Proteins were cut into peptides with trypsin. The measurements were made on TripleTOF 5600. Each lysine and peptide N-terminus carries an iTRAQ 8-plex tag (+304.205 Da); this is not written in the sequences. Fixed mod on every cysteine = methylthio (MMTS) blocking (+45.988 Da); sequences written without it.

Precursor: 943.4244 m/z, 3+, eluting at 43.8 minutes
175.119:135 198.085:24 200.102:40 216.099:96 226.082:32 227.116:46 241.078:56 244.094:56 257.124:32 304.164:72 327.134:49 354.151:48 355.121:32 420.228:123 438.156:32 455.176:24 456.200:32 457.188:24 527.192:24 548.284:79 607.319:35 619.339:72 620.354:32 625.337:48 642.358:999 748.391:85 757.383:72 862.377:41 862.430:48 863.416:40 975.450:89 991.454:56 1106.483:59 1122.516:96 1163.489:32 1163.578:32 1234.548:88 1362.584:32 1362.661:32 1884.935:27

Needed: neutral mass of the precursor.
Subtract 1.00728 from the m/z and multiply the result by 3: 2827.251 Da.

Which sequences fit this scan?
DQAENEDGAQENTFSMDPQLER
Assignment confidence: 99%
Other contenders: none

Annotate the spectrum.
  642.358 y5
  175.119 y1
  216.099 int. NT
  1122.516 y9
  975.450 y8
  1234.548 b9
  748.391 b4
  619.339 b3
  304.164 y2
  757.383 y6
  1106.483 b7
  244.094 int. EN
  991.454 b6
  625.337 y5-NH3
  862.430 b5
  200.102 int. QA
  1163.489 b8
  1362.584 b10
  226.082 int. EN-H2O
  257.124 int. GAQ
  198.085 int. NT-H2O